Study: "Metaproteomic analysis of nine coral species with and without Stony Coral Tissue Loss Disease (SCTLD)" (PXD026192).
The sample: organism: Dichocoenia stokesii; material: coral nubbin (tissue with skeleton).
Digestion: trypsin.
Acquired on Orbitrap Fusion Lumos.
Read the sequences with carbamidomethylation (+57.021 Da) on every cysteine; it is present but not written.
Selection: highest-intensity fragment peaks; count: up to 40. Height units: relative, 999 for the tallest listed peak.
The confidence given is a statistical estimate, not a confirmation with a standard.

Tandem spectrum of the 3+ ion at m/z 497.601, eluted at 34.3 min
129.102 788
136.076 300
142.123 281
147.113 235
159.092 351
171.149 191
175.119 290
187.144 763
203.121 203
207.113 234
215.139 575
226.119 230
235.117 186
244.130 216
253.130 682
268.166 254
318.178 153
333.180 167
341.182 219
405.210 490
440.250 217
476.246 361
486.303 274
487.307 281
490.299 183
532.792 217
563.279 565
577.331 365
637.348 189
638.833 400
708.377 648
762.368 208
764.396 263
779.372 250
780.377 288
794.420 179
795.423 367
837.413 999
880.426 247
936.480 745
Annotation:
y1: 175.12
y4: 490.30
y5: 577.33
y6: 708.38
y7: 837.41
y8: 936.48
y9^2: 532.79
y11^2: 638.83
b2: 215.14
a2: 187.14
int(PDK): 341.18
int(PDKV): 440.25
Likeliest peptide: LTPDKVEMSTLTR
Estimated probability: 99%
Also possible: n/a
Modified residues: none
Formula: C63H111N17O22S
Share of listed intensity explained: 40%
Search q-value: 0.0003
Probable co-eluting peptide: GGWVHGVSFSASGNK, charge 3, m/z 497.24; its peaks: y1 147.11, y3 318.18, y4 405.21, y5 476.25, y6 563.28, b8 780.38